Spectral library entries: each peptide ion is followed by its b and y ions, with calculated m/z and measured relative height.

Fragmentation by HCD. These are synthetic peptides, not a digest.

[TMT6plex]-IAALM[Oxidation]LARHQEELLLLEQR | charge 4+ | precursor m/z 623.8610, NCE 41
175.1190	23	y(1)
303.1775	52	y(2)
343.2543	17	b(1)
408.2479	3	b(9)+++
414.2914	21	b(2)
432.2201	28	y(3)
450.9341	14	b(10)+++
485.3285	61	b(3)
493.9483	25	b(11)+++
521.9583	2	y(12)+++
536.9625	29	b(12)+++
543.3387	20	b(8)++
545.3042	82	y(4)
598.4125	50	b(4)
611.8682	32	b(9)++
658.3882	100	y(5)
675.8975	13	b(10)++
740.4188	18	b(11)++
745.4479	10	b(5)
771.4723	56	y(6)
773.4417	46	b(18)+++
782.4337	4	y(12)++
804.9401	55	b(12)++
817.9523	5	y(13)++
861.4821	12	b(13)++
874.4943	9	y(14)++
884.5564	19	y(7)
918.0242	4	b(14)++
1013.5990	11	y(8)
1142.6416	5	y(9)
1270.7002	3	y(10)
1407.7590	2	y(11)

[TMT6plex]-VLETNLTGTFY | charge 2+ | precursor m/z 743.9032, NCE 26
182.0812	8	y(1)
329.1496	50	y(2)
329.2386	3	b(1)
442.3227	3	b(2)
588.2664	6	y(5)
672.4130	11	b(4)
786.4559	68	b(5)
899.5400	100	b(6)
1000.5876	57	b(7)
1057.6091	30	b(8)
1158.6567	83	b(9)

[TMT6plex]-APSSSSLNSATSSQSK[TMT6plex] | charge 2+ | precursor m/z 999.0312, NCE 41
301.2073	100	b(1)
376.2757	38	y(1)
398.2601	6	b(2)
463.3078	45	y(2)
485.2921	12	b(3)
572.3242	12	b(4)
591.3663	18	y(3)
659.3562	15	b(5)
678.3984	26	y(4)
746.3882	24	b(6)
765.4304	28	y(5)
859.4723	10	b(7)
866.4781	24	y(6)
937.5152	14	y(7)
973.5152	14	b(8)
1024.5472	15	y(8)
1060.5472	9	b(9)
1131.5844	5	b(10)
1138.5901	11	y(9)
1232.6320	3	b(11)
1251.6742	3	y(10)
1319.6641	1	b(12)
1338.7063	3	y(11)
1425.7383	2	y(12)
1512.7703	1	y(13)
1696.8551	4	y(15)

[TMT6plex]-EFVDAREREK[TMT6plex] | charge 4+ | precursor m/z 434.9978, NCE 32
331.2133	2	y(3)++
339.8716	100	y(6)+++
359.2128	5	b(1)
376.2757	2	y(1)
395.7346	2	y(4)++
460.2595	2	y(9)+++
505.3183	1	y(2)
506.2812	8	b(2)
605.3496	2	b(3)
720.3766	33	b(4)

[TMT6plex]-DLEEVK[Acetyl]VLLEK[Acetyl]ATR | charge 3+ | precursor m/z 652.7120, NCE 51
175.1190	30	y(1)
276.1666	12	y(2)
345.1971	63	b(1)
347.2037	13	y(3)
458.2812	31	b(2)
517.3093	21	y(4)
587.3238	72	b(3)
646.3519	20	y(5)
716.3664	100	b(4)
759.4359	20	y(6)
815.4348	28	b(5)
872.5200	17	y(7)
971.5884	7	y(8)
985.5403	9	b(6)

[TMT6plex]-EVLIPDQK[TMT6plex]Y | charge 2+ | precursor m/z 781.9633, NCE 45
359.2128	100	b(1)
458.2812	84	b(2)
539.3391	7	y(2)
571.3653	48	b(3)
667.3976	9	y(3)
684.4493	6	b(4)
782.4246	2	y(4)
879.4774	9	y(5)

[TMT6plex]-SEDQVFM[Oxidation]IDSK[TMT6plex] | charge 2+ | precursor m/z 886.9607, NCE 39
317.2022	16	b(1)
376.2757	22	y(1)
446.2448	19	b(2)
463.3078	87	y(2)
561.2718	100	b(3)
578.3347	20	y(3)
689.3303	57	b(4)
691.4188	11	y(4)
788.3987	32	b(5)
935.4672	15	b(6)
1082.5026	1	b(7)

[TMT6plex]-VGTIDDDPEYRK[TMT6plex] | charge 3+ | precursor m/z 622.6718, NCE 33
329.2386	3	b(1)
348.2237	13	y(3)++
376.2757	2	y(1)
461.2714	100	y(5)++
487.3078	2	b(3)
518.7849	8	y(6)++
576.2983	4	y(7)++
600.3918	2	b(4)
715.4188	5	b(5)
769.3884	3	y(11)++
830.4457	7	b(6)
921.5355	1	y(5)
945.4727	31	b(7)
1171.5680	1	b(9)

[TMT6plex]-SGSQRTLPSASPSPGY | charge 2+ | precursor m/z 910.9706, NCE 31
182.0812	1	y(1)
239.1026	4	y(2)
317.2022	5	b(1)
336.1554	100	y(3)
374.2237	2	b(2)
423.1874	8	y(4)
461.2557	2	b(3)
520.2402	19	y(5)
528.8036	2	b(8)++
572.3196	4	b(9)++
589.3143	2	b(4)
607.2722	7	y(6)
607.8382	8	b(10)++
651.3542	23	b(11)++
699.8806	6	b(12)++
743.3966	58	b(13)++
745.4154	3	b(5)
791.9230	3	b(14)++
820.4337	17	b(15)++
846.4631	3	b(6)
862.3941	13	y(9)
959.5472	12	b(7)
975.4782	1	y(10)
1143.6320	1	b(9)
1214.6691	5	b(10)
1301.7010	10	b(11)
1485.7859	6	b(13)
1504.7390	1	y(15)

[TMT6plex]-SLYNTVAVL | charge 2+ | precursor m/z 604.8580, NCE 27
132.1019	7	y(1)
231.1703	36	y(2)
302.2074	5	y(3)
593.3496	7	b(3)
707.3926	14	b(4)
808.4402	63	b(5)
907.5087	32	b(6)
978.5458	100	b(7)
1077.6141	5	b(8)

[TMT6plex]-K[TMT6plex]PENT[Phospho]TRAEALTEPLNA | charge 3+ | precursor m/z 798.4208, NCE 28
204.0979	41	y(2)
294.2177	5	b(1)++
317.1819	4	y(3)
407.2654	3	b(3)++
414.2347	61	y(4)
543.2773	4	y(5)
587.4281	13	b(1)
644.3250	2	y(6)
683.3682	3	b(7)++
783.4081	13	b(9)++
818.9266	9	b(10)++
875.4687	22	b(11)++
925.9925	7	b(12)++
990.5138	100	b(13)++
1095.5823	27	b(15)++

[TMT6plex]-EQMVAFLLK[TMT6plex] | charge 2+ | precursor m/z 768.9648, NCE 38
359.2128	58	b(1)
376.2757	100	y(1)
487.2714	62	b(2)
489.3598	53	y(2)
602.4438	37	y(3)
618.3119	69	b(3)
717.3802	58	b(4)
749.5123	37	y(4)
788.4174	64	b(5)
820.5494	46	y(5)
919.6178	20	y(6)
935.4858	41	b(6)
1048.5698	28	b(7)
1050.6583	11	y(7)
1161.6539	13	b(8)
1178.7169	10	y(8)

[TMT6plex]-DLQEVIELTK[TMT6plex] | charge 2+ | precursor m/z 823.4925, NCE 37
345.1971	93	b(1)
376.2757	50	y(1)
458.2812	42	b(2)
477.3234	46	y(2)
586.3398	51	b(3)
590.4075	41	y(3)
715.3824	100	b(4)
719.4501	40	y(4)
814.4508	73	b(5)
832.5341	34	y(5)
927.5349	31	b(6)
931.6025	18	y(6)
1056.5775	37	b(7)
1060.6451	12	y(7)
1169.6615	12	b(8)
1188.7037	8	y(8)
1270.7092	4	b(9)
1301.7878	6	y(9)